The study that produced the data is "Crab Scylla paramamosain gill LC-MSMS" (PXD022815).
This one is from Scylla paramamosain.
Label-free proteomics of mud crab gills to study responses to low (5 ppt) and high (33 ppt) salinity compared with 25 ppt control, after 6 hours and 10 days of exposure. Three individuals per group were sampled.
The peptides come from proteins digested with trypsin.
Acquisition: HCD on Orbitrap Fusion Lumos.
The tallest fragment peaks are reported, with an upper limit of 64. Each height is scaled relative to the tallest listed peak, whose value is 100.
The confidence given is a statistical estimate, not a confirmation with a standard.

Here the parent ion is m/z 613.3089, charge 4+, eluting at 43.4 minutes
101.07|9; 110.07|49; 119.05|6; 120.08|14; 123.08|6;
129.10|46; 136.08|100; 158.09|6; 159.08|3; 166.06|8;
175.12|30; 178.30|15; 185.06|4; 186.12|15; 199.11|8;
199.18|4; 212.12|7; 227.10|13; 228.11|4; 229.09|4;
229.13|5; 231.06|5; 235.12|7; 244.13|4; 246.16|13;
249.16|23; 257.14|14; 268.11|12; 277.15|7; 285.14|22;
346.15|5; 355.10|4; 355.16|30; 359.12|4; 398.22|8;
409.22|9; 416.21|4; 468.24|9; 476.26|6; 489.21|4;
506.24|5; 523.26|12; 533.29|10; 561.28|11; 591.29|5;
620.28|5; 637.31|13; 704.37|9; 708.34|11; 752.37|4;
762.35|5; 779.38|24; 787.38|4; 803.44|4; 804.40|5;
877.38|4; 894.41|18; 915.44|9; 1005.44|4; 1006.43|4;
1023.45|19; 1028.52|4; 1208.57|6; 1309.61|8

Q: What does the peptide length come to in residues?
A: Length: 21 residues.

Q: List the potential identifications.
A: YLFHPEQLITGKEDAANNYAR (99%)

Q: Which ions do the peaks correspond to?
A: y1 = 175.12, y2 = 246.16, y3 = 409.22, y4 = 523.26, y5 = 637.31, y6 = 708.34, y7 = 779.38, y8 = 894.41, y9 = 1023.45, y11 = 1208.57, y12 = 1309.61, b2 = 277.15, b4 = 561.28, b6 = 787.38, b7 = 915.44, b8 = 1028.52, y1-NH3 = 158.09, y2-NH3 = 229.13, y4-NH3 = 506.24, y5-NH3 = 620.28, y7-NH3 = 762.35, y8-NH3 = 877.38, y9-H2O = 1005.44, y9-NH3 = 1006.43, a2 = 249.16, a4 = 533.29, int. TG = 159.08, int. GK = 186.12, int. PE-CO = 199.11, int. PE = 227.10, int. NN = 229.09, int. HP = 235.12, int. FH-CO = 257.14, int. FH = 285.14, int. PEQ = 355.16, int. LFH = 398.22, int. TGKE = 416.21, int. PEQL = 468.24, Q immonium = 101.07, H immonium = 110.07, F immonium = 120.08, Y immonium = 136.08